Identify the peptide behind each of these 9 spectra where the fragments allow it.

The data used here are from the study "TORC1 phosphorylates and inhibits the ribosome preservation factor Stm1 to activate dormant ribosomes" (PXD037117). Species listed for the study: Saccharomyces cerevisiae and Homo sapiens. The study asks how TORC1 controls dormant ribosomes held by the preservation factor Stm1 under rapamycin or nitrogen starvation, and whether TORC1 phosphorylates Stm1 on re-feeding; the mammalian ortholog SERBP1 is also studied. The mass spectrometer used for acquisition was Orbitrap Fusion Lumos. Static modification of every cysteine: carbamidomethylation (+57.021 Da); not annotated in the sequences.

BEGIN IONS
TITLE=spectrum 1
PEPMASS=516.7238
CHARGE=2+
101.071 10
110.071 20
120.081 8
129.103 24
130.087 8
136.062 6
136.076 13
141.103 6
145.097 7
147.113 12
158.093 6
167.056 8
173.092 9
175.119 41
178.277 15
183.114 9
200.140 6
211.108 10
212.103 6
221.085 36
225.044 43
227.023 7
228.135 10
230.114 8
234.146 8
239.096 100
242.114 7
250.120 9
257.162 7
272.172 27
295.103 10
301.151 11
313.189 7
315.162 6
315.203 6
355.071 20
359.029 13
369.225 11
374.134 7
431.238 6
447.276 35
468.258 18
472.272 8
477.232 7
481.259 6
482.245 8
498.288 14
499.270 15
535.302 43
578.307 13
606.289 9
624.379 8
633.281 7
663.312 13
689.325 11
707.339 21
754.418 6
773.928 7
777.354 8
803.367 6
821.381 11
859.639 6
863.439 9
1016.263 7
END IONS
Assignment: no confident match

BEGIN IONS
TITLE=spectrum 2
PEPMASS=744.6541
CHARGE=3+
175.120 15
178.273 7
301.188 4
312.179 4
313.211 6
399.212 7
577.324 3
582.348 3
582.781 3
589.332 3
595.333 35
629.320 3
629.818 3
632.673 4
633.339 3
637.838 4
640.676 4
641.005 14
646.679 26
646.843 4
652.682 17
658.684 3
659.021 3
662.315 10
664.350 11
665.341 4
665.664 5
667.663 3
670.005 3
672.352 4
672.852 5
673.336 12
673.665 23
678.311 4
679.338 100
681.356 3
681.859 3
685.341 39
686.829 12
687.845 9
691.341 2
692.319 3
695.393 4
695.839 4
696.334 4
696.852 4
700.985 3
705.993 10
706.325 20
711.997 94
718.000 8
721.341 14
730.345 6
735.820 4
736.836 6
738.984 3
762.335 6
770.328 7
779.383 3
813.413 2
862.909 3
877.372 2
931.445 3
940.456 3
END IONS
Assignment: RRS(ph)LS(ph)PLGGRDDS(ph)PVSHR, probability 0.99
Peaks accounted for: 175.12 is y1 | 312.18 is y2 | 313.21 is b2 | 399.21 is y3 | 577.32 is y5-H2O | 582.78 is y11-H3PO4++ | 595.33 is y5 | 629.32 is b11-H3PO4++ | 629.82 is b11-H3PO4++ iso1 | 662.32 is b5-H3PO4 | 664.35 is y6-H3PO4 | 678.31 is b11++ | 686.83 is b12-H3PO4++ | 687.85 is y13-H3PO4++ | 712.00 is prec-H3PO4+++ | 735.82 is b12++ | 736.84 is y13++ | 738.98 is prec-NH3+++ | 762.34 is y6 | 770.33 is b13-H3PO4++ | 779.38 is y7-H3PO4

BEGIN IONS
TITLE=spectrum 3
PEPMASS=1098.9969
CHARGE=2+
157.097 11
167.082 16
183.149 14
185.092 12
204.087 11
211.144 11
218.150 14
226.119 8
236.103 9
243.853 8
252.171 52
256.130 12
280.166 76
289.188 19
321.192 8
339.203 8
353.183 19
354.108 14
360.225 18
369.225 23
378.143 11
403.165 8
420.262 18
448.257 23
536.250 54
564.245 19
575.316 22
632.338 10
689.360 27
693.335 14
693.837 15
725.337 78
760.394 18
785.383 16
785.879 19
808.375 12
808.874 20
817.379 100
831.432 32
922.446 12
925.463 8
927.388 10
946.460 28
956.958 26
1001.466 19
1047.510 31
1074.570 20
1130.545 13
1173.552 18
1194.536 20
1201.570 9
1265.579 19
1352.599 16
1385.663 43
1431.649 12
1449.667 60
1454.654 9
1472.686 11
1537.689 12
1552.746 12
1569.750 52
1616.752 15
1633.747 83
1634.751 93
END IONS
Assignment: VSS(ph)PLPSPSAM(ox)TDAANSQAAAK, probability 0.95; VS(ph)SPLPSPSAM(ox)TDAANSQAAAK, probability 0.05
The peaks do not settle the modification site.
Peaks accounted for (top candidate): 157.10 is int. PS-CO | 167.08 is int. PS-H2O | 183.15 is int. PL-CO | 185.09 is int. PS | 211.14 is int. PL | 218.15 is y2 | 256.13 is b3-H3PO4 | 289.19 is y3 | 353.18 is b4-H3PO4 | 354.11 is b3 | 360.23 is y4 | 378.14 is int. S(ph)PL | 403.17 is int. PSAM(ox) | 536.25 is a5 | 564.25 is b5 | 575.32 is y6 | 689.36 is y7 | 693.34 is y15-CH4SO++ | 693.84 is y15-CH4SO++ iso1 | 725.34 is y15++ | 760.39 is y8 | 785.38 is y17-CH4SO++ | 785.88 is y17-CH4SO++ iso1 | 808.38 is y17-H2O++ | 808.87 is y17-NH3++ | 817.38 is y17++ | 831.43 is y9 | 922.45 is y19++ | 946.46 is y10 | 956.96 is y20-H3PO4++ | 1047.51 is y11 | 1130.55 is y12-CH4SO | 1194.54 is y12 | 1201.57 is y13-CH4SO | 1265.58 is y13 | 1385.66 is y15-CH4SO | 1431.65 is y15-H2O | 1449.67 is y15 | 1472.69 is y16-CH4SO | 1569.75 is y17-CH4SO | 1633.75 is y17 | 1634.75 is y17 iso1

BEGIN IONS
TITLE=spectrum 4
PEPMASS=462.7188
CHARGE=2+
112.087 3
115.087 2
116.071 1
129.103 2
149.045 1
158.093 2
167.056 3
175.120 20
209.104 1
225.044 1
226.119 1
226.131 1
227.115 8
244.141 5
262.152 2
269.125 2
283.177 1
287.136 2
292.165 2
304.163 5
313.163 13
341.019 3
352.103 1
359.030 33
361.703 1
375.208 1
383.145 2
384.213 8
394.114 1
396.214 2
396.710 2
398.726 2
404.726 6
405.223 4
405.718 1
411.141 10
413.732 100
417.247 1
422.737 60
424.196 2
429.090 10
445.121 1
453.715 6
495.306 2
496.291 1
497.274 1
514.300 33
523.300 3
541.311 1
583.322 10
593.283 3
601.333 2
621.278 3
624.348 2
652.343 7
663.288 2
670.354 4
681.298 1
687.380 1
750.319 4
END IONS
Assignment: RSS(ph)PLER, probability 0.70; RSPS(ph)LER, probability 0.05; another sequence or form, probability 0.25
Two adjacent residues could be the other way round.
Peaks accounted for (top candidate): 112.09 is immonium R-NH3 | 158.09 is y1-NH3 | 175.12 is y1 | 226.13 is b2-H2O | 227.12 is b2-NH3 | 244.14 is b2 | 262.15 is b5-H3PO4++ | 287.14 is y2-NH3 | 292.17 is y5-H3PO4++ | 304.16 is y2 | 313.16 is b3-H3PO4 | 383.15 is a3 | 394.11 is b3-NH3 | 411.14 is b3 | 413.73 is prec-H3PO4++ | 417.25 is y3 | 453.72 is prec-H2O++ | 496.29 is y4-H2O | 497.27 is y4-NH3 | 514.30 is y4 | 523.30 is b5-H3PO4 | 583.32 is y5-H3PO4 | 593.28 is a5 | 621.28 is b5 | 652.34 is b6-H3PO4 | 663.29 is y5-H2O | 670.35 is y6-H3PO4 | 681.30 is y5 | 750.32 is b6

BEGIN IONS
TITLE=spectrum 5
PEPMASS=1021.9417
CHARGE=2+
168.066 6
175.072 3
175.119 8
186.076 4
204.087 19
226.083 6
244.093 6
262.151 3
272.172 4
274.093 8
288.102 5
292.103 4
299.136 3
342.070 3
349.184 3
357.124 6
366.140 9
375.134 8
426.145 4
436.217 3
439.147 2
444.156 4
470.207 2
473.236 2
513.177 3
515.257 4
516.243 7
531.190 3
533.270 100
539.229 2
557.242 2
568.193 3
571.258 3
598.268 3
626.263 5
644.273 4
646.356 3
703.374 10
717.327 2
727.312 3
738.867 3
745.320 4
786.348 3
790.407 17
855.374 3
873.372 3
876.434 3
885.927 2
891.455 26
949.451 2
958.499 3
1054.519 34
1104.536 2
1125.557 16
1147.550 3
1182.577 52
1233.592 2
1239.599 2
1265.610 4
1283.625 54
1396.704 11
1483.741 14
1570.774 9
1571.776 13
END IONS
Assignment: SSS(ph)MSSLTGAYTSGIPSSSR, probability 0.90
Peaks accounted for: 175.07 is b2 | 175.12 is y1 | 244.09 is b3-H3PO4 | 262.15 is y2 | 342.07 is b3 | 349.18 is y3 | 375.13 is b4-H3PO4 | 436.22 is y4 | 515.26 is y5-H2O | 516.24 is y5-NH3 | 533.27 is y5 | 646.36 is y6 | 703.37 is y7 | 790.41 is y8 | 885.93 is y18-H3PO4++ | 891.46 is y9 | 1054.52 is y10 | 1125.56 is y11 | 1182.58 is y12 | 1265.61 is y13-H2O | 1283.63 is y13 | 1396.70 is y14 | 1483.74 is y15 | 1570.77 is y16 | 1571.78 is y16 iso1

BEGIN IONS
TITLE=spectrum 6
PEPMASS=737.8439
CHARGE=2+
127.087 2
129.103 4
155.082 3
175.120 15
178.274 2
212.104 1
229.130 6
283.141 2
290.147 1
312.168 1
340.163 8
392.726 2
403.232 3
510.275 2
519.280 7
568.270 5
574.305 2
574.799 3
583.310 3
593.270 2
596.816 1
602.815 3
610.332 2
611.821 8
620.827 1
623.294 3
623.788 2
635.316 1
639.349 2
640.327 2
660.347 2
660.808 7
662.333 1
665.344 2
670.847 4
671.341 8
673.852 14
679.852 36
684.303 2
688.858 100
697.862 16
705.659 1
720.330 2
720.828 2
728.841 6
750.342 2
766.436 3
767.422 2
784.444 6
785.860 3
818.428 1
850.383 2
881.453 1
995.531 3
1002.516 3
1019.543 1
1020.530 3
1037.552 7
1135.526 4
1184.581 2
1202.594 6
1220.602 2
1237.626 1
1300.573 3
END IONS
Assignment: GPGQPSS(ph)PQRLDR, probability 0.80; GPGQPS(ph)SPQRLDR, probability 0.20
The peaks do not settle the modification site.
Peaks accounted for (top candidate): 127.09 is a2 | 155.08 is b2 | 175.12 is y1 | 212.10 is b3 | 283.14 is int. PGQ | 290.15 is y2 | 312.17 is a4 | 340.16 is b4 | 392.73 is y6++ | 403.23 is y3 | 519.28 is y9-H3PO4++ | 568.27 is y9++ | 583.31 is y10-H3PO4++ | 610.33 is int. PQRLD | 611.82 is y11-H3PO4++ | 623.29 is y10-H2O++ | 623.79 is y10-NH3++ | 660.35 is y12-H3PO4++ | 660.81 is y11++ | 688.86 is prec-H3PO4++ | 728.84 is prec-H2O++ | 766.44 is y6-H2O | 767.42 is y6-NH3 | 784.44 is y6 | 1037.55 is y9-H3PO4 | 1135.53 is y9 | 1202.59 is b12-H3PO4 | 1300.57 is b12

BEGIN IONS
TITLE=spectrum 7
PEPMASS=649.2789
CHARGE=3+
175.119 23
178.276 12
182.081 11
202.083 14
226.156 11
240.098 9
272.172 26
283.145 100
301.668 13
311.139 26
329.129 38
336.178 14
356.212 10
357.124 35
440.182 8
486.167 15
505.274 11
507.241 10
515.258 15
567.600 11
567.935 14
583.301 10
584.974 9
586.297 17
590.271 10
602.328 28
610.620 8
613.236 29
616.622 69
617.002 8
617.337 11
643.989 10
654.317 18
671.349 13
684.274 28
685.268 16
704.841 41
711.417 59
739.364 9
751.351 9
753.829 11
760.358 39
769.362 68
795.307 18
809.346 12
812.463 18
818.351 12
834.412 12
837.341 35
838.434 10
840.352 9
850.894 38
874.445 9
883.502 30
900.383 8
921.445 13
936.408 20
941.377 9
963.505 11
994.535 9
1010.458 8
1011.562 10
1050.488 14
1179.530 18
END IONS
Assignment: FYETKEESYS(ph)PSKDR, probability 0.99
Peaks accounted for: 175.12 is y1 | 283.15 is a2 | 301.67 is y5++ | 311.14 is b2 | 336.18 is y6-H3PO4++ | 440.18 is b3 | 505.27 is y4 | 590.27 is y10-H3PO4++ | 602.33 is y5 | 616.62 is prec-H3PO4+++ | 654.32 is y11-H3PO4++ | 671.35 is y6-H3PO4 | 704.84 is y12-H3PO4++ | 753.83 is y12++ | 769.36 is y13-H3PO4++ | 809.35 is y13-H2O++ | 818.35 is y13++ | 834.41 is y7-H3PO4 | 850.89 is y14-H3PO4++ | 921.45 is y8-H3PO4 | 1050.49 is y9-H3PO4 | 1179.53 is y10-H3PO4

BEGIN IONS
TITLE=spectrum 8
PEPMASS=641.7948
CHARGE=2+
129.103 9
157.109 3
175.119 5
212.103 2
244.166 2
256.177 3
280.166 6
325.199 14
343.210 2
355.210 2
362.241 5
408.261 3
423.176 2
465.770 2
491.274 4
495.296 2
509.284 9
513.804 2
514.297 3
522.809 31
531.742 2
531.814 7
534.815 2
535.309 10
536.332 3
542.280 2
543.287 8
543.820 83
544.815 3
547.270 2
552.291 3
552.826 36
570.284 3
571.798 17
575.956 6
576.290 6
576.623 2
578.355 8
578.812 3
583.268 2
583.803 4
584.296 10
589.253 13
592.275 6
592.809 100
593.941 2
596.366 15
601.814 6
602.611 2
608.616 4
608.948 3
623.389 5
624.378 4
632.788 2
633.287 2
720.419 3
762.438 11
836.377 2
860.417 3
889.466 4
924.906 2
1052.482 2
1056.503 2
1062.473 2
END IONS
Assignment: unknown

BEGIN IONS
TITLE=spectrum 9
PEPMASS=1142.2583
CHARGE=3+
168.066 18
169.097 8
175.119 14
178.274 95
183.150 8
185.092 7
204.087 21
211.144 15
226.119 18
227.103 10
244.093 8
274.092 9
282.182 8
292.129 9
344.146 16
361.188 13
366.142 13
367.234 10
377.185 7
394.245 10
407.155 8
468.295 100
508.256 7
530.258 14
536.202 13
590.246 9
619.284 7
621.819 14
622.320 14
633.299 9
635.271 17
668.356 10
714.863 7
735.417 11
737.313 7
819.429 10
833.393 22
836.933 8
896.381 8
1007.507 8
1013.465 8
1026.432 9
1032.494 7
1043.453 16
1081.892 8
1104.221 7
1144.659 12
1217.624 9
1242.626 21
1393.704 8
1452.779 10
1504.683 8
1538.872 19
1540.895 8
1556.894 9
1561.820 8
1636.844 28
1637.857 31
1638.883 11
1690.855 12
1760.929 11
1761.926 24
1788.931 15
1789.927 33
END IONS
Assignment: no reliable match